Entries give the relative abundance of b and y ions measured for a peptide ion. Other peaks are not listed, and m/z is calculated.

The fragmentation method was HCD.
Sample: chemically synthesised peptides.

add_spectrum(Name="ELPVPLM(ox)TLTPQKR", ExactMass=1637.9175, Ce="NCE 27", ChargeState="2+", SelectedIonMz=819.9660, Mz=np.array([175.119,243.134,340.187,439.255,495.774,528.325,552.316,600.842,629.373,650.376,698.903,742.457,755.445,843.505,990.540,1103.624,1111.607,1200.677,1299.745,1396.798]), intensity=np.array([4,9,14,7,2,12,1,100,7,1,70,3,4,7,4,2,1,45,3,5]), assignment=["y1","b2","b3","b4","y8++","y4","y9++","y10++","y5","y11++","y12++","y6","y13++","y7","y8","y9","b10","y10","y11","y12"])

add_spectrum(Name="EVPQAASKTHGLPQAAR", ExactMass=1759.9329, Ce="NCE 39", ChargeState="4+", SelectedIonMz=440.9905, Mz=np.array([175.119,246.156,271.656,317.193,389.219,425.238,445.252,454.230,475.762,479.264,482.256,525.272,542.305,583.325,610.325,618.844,654.363,655.389,712.410,849.469,950.517]), intensity=np.array([92,14,22,37,9,26,17,8,7,11,15,20,100,9,8,10,11,15,62,35,23]), assignment=["y1","y2","y5++","y3","y11+++","y8++","y4","b4","y9++","y14+++","b14+++","b10++","y5","y11++","b12++","y12++","y13++","y6","y7","y8","y9"])

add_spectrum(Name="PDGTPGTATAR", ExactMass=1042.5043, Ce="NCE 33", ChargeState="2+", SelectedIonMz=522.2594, Mz=np.array([175.119,213.087,270.108,337.185,371.156,673.363,831.432,946.459]), intensity=np.array([11,22,17,16,11,100,19,32]), assignment=["y1","b2","b3","y7++","b4","y7","y9","y10"])

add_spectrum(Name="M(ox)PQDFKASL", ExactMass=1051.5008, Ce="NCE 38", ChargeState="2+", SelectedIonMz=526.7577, Mz=np.array([132.102,219.134,245.095,290.171,418.266,453.240,461.210,565.334,635.249,680.361,808.420,834.381,905.473]), intensity=np.array([65,100,18,6,39,30,6,28,11,24,15,4,14]), assignment=["y1","y2","b2","y3","y4","y8++","b8++","y5","b5","y6","y7","b7","y8"])

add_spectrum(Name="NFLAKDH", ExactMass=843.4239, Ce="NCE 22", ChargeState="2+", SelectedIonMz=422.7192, Mz=np.array([156.077,262.119,271.104,292.164,365.698,375.203,399.199,446.240,470.236,583.320,689.362,730.388]), intensity=np.array([11,42,10,4,30,24,9,1,59,100,5,15]), assignment=["y1","b2","y2","y5++","y6++","b3","y3","b4","y4","y5","b6","y6"])

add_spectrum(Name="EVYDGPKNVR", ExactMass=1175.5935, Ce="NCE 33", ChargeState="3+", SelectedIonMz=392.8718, Mz=np.array([175.119,229.118,258.666,274.187,307.193,335.703,388.230,393.217,474.749,516.325,524.283,613.378,670.399,785.426,948.490]), intensity=np.array([11,1,2,6,22,100,24,43,53,22,2,11,27,14,1]), assignment=["y1","b2","y4++","y2","y5++","y6++","y3","y7++","y8++","y4","y9++","y5","y6","y7","y8"])

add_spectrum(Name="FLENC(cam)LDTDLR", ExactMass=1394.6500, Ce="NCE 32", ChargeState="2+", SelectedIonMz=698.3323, Mz=np.array([175.119,261.160,288.203,390.202,403.230,446.713,503.735,504.278,568.256,619.305,624.798,664.276,732.389,777.360,892.419,1006.462,1135.505,1248.589]), intensity=np.array([14,47,100,8,8,4,2,36,1,52,1,3,43,1,36,59,72,6]), assignment=["y1","b2","y2","b3","y3","y7++","y8++","y4","y9++","y5","y10++","b5","y6","b6","y7","y8","y9","y10"])

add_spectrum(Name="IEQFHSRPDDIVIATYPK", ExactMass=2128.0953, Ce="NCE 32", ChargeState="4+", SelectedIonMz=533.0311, Mz=np.array([147.113,243.134,244.166,254.642,290.160,346.703,371.193,407.229,409.191,446.886,449.730,498.257,508.277,518.261,537.954,555.770,579.314,586.977,613.283,629.664,655.320,661.671,669.826,672.678,692.398,719.360,737.899,742.352,775.902,791.466,806.428,811.420,879.962,898.453,904.550,1019.577,1225.560,1231.657,1338.644,1437.712]), intensity=np.array([4,4,41,1,1,2,4,8,8,1,1,1,12,1,1,2,32,1,100,1,2,1,54,2,25,21,1,1,2,2,1,1,1,2,1,1,2,1,1,1]), assignment=["y1","b2","y2","y4++","y5++","y6++","b3","y3","b10+++","b11+++","b7++","b8++","y4","b4","y14+++","b9++","y5","y15+++","b10++","y16+++","b5","b17+++","b11++","y17+++","y6","b12++","y13++","b6","b13++","y7","y14++","b14++","y15++","b7","y8","y9","b10","y11","b11","b12"])

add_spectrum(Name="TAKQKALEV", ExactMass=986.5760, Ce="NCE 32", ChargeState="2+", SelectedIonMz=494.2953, Mz=np.array([118.086,173.092,247.129,301.187,314.692,360.213,371.235,408.253,429.246,435.756,443.771,557.341,559.345,628.378,687.404,741.462,815.499,870.504,886.536]), intensity=np.array([46,71,24,14,10,8,35,100,37,65,40,12,46,45,58,47,98,35,10]), assignment=["y1","b2","y2","b3","b6++","y3","b7++","y7++","b4","b8++","y8++","b5","y5","b6","y6","b7","y7","b8","y8"])

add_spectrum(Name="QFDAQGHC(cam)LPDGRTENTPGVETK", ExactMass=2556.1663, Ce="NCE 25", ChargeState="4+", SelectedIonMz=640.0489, Mz=np.array([147.113,248.160,315.676,366.200,500.914,529.230,630.346,637.639,644.828,656.646,699.332,702.342,723.011,750.868,761.354,807.410,810.377,887.425]), intensity=np.array([3,12,6,3,21,4,11,6,37,21,20,4,15,100,46,4,9,12]), assignment=["y1","y2","y6++","y7++","y14+++","b9++","y6","y17+++","y12++","y18+++","y19+++","y13++","y20+++","y14++","y21+++","y15++","y22+++","y16++"])

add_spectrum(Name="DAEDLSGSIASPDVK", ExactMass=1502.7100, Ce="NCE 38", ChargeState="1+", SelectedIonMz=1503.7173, Mz=np.array([147.113,187.071,246.181,316.114,361.208,431.141,458.261,544.225,545.293,616.330,631.257,688.278,729.414,775.310,873.468]), intensity=np.array([29,50,100,55,16,94,88,28,32,20,17,5,5,9,4]), assignment=["y1","b2","y2","b3","y3","b4","y4","b5","y5","y6","b6","b7","y7","b8","y9"])

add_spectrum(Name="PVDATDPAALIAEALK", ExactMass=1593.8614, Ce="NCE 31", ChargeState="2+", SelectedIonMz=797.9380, Mz=np.array([147.113,197.128,260.197,312.155,331.234,383.193,460.277,484.240,498.808,531.314,556.322,599.267,644.398,696.320,757.482,767.357,828.519,838.394,899.556,951.478,996.609,1064.562,1111.636,1212.683,1264.642,1283.721,1398.747,1497.816]), intensity=np.array([10,42,12,57,8,35,8,16,6,17,1,59,10,1,8,2,7,5,5,6,100,3,31,27,6,13,46,5]), assignment=["y1","b2","y2","b3","y3","b4","y4","b5","y10++","y5","y11++","b6","y6","b7","y7","b8","y8","b9","y9","b10","y10","b11","y11","y12","b13","y13","y14","y15"])

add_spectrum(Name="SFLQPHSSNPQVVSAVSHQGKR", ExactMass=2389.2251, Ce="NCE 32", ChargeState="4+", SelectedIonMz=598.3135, Mz=np.array([175.119,235.108,313.180,356.696,360.235,406.230,441.749,464.928,476.250,485.265,488.294,534.799,584.333,606.650,612.294,639.001,648.363,696.889,712.385,797.394,840.942,957.998,969.522,998.469,1167.659]), intensity=np.array([36,100,15,17,17,12,17,93,11,96,16,92,93,23,15,84,13,31,62,29,45,47,76,42,15]), assignment=["y1","b2","y5++","y6++","y3","y7++","y8++","y13+++","b4","y9++","y4","y10++","y11++","y17+++","b11++","y18+++","y12++","y13++","y6","b7","y16++","y18++","y9","b9","y11"])